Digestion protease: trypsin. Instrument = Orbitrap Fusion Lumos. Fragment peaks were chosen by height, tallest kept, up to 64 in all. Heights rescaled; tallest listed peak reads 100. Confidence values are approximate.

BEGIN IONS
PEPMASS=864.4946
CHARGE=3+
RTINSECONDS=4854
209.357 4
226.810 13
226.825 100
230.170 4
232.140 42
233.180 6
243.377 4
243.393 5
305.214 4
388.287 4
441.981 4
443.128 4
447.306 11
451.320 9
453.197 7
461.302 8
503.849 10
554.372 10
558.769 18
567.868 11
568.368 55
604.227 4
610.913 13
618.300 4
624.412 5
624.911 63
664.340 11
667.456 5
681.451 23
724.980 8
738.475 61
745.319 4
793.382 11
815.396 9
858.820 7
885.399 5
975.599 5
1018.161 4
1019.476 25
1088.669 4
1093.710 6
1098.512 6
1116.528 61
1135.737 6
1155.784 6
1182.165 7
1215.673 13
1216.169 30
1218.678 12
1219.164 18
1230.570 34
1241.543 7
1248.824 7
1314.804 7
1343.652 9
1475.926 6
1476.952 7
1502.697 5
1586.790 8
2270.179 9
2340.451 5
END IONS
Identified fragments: y2 +GR (232.140), y6 (664.340), y7 +E (793.382), y9 +PE (1019.476), y10 +P (1116.528), y10(2+) (558.769), y11 +N (1230.570), y12 +I (1343.652), b2 +[TMTpro]-GV (461.302), b3(2+) +K[TMTpro] (447.306), b4(2+) +L (503.849), b5 +E (1135.737), b5(2+) (568.368), b6 +L (1248.824), b6(2+) (624.911), b7(2+) +I (681.451), b8 +N (1475.926), b8(2+) (738.475), y8-NH3(2+) (453.197), y10-H2O (1098.512), parent-NH3(3+) (858.820), cleaved tag (305.214)
Best match: [TMTpro]-GVK[TMTpro]LELINPPEEAFVDGR [very high]
Modifications: a TMTpro tag on the N-terminus and a TMTpro tag on K3
Formula: C105[13C]14H193N25[15N]4O34
Monoisotopic mass: 2590.4616 Da
Error: +0.1 ppm
Bond coverage: 11 of 17
Precursor neutral mass: 2590.462 Da
Order not fixed by the main ion series: G1-V2, P10-E11, A13-D16, G17-R18